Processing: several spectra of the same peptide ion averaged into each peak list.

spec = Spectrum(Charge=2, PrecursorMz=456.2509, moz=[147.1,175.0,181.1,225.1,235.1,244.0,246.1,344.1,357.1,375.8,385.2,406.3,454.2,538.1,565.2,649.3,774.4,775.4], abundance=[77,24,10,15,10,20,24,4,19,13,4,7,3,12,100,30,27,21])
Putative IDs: {"HLENAISK": "90%"}
Mods: none; Monoisotopic mass: 910.4872 Da; Explained intensity: 49%; Bond coverage: 3 of 7; Residues the ladder does not order: L2-A5, I6-S7
Ion assignments: {"147.1": "y1", "565.2": "b5", "774.4": "y7"}

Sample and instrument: The origin of the sample is Zea mays. Precursors were fragmented using HCD. MS2 resolution: low (0.5 m/z tolerance).